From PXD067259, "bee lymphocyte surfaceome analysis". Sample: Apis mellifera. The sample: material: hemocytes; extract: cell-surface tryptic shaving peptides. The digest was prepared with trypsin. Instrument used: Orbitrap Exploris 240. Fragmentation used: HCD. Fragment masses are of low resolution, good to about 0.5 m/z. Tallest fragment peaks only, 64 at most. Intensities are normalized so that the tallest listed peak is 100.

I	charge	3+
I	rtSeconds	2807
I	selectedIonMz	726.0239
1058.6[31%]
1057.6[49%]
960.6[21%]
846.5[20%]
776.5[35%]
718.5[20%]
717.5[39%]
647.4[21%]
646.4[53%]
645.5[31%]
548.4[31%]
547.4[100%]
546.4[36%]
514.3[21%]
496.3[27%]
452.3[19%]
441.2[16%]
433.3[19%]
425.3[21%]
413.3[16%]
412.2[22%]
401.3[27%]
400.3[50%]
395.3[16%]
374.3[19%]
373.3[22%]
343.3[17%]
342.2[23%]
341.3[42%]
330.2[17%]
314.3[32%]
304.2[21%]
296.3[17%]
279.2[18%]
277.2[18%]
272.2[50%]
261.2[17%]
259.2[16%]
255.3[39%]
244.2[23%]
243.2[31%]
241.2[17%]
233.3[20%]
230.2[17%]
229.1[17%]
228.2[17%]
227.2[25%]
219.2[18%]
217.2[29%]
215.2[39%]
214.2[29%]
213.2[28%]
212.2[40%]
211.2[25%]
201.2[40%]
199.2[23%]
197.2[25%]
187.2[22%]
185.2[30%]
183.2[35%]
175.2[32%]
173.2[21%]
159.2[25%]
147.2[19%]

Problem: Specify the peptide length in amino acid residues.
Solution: The peptide has 20 residues.

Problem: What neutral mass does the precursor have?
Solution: 2175.050 Da, where the mass equals 3 times (m/z − 1.00728).

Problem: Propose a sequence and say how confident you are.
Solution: ELAEAFLSEEPNEAVFGAPR, probability 0.99

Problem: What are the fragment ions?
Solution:
175.2  y1
215.2  a2
243.2  b2
255.3  y2-17
272.2  y2
296.3  b3-18
314.3  b3
343.3  y3
400.3  y4
425.3  b4-18
496.3  b5-18
514.3  b5
547.4  y5
548.4  y5+i
646.4  y6
647.4  y6+i
717.5  y7
718.5  y7+i
846.5  y8
960.6  y9
1057.6  y10
1058.6  y10+i

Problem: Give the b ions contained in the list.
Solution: b2, b3 and b5.

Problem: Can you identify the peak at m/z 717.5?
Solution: The ion observed at m/z 717.5 is y7. It represents the last 7 residues (AVFGAPR), charge 1+.

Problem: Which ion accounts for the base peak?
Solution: Identity of m/z 547.4: y5 - the last 5 residues (FGAPR), charge 1+.

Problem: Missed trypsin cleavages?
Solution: None present.